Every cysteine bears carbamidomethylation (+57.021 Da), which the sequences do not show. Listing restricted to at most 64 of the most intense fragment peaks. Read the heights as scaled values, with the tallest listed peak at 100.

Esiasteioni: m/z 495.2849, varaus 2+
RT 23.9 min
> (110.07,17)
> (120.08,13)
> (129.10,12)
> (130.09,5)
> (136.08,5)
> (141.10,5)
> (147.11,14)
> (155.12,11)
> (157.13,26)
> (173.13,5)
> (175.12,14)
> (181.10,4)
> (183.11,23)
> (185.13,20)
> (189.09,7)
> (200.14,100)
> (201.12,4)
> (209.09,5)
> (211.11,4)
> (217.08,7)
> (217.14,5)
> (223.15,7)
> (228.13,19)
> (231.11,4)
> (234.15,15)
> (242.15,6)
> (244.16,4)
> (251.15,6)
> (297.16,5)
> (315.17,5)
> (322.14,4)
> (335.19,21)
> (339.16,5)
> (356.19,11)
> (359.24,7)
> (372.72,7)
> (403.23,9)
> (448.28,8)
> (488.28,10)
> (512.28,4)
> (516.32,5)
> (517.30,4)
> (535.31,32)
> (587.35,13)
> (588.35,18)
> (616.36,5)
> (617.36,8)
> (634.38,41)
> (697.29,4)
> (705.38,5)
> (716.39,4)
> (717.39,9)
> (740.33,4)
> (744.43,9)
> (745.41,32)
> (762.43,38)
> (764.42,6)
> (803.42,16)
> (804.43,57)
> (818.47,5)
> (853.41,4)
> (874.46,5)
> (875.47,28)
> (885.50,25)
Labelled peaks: y1 +K = 147.11; y2 +S = 234.15; y3 +T = 335.19; y4 +L = 448.28; y5 +S = 535.31; y6 +V = 634.38; y7 +Q = 762.43; b2 +NL = 228.13; b3 +Q = 356.19; y1-H2O = 129.10; y1-NH3 = 130.09; y5-H2O = 517.30; y6-H2O = 616.36; y6-NH3 = 617.36; y7-H2O = 744.43; y7-NH3 = 745.41; y7-H2O²⁺ = 372.72; b2-NH3 = 211.11; b3-NH3 = 339.16; a2 = 200.14; internal SL-CO = 173.13; internal SL-H2O = 183.11; internal TS = 189.09; internal SL = 201.12; internal LQ = 242.15; internal QVS-H2O = 297.16; internal QVS = 315.17
Assignment: NLQVSLTSK
ID confidence: confident, 99%
PTMs: none
Formula: C42H76N12O15
Monoisotopic mass: 988.5553 Da
Precursor error: -0.1 ppm
Matched intensity: 53%
Cleavages seen: 7 of 8
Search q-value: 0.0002
Organism: Bos taurus
Neutral mass: 988.555 Da
Order not fixed by the main ion series: N1-L2
Probably mixed in: LASEVEALR, 2+, precursor 494.28. Ions: y1 = 175.12; b2 = 185.13; y3 = 359.24; y4 = 488.28; y5 = 587.35; y6 = 716.39; y7 = 803.42; y8 = 874.46

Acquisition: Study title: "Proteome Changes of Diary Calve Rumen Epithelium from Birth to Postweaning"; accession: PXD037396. Taxon: Bos taurus. Sample conditions: strain: Holstein; material: rumen epithelium. Enzymatic digestion was performed using trypsin. Instrument used: Q Exactive HF. Fragmentation used: HCD.